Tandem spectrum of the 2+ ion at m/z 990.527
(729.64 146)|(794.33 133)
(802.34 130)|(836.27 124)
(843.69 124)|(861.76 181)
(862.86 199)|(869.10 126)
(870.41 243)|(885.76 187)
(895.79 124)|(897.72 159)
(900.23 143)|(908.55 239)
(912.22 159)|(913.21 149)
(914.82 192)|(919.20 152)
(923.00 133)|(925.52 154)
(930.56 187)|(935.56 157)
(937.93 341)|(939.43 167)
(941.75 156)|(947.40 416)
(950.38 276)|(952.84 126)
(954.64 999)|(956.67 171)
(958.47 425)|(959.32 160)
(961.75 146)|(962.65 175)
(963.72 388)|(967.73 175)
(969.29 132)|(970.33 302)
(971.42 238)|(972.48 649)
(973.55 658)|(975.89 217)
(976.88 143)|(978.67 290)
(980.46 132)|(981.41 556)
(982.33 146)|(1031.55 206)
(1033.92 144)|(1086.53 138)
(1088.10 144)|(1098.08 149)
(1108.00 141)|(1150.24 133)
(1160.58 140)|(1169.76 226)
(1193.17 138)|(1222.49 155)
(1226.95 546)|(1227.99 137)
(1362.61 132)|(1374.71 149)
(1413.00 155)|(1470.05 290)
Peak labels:
  729.64 y(6)
  897.72 y(8) +PA
  954.64 y(9) +G
  1169.76 y(11) +SQ
  1226.95 y(12) +G
  1413.00 y(13) +W
  1470.05 y(14) +G
  981.41 precursor-H2O++
  1227.99 y(12) isotope
Sequences that fit:
  QIGVLGWGSQGPAQAQNLR (confidence 0.90)
Elemental formula: C86H138N28O26
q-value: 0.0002
Order taken from the database: Q1-L5, S9-Q10, P12-A13, Q14-R19

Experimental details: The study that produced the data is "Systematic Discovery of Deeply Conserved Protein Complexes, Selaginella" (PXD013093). The sample derives from Selaginella moellendorffii. Conditions of this sample: run type: fraction series; material: green tissue; extract: native protein extract, size exclusion chromatography; fraction: SEC fraction 05. enzyme=trypsin. The instrument in this experiment was Orbitrap Fusion Lumos. Expect fragment mass errors of up to 0.5 m/z.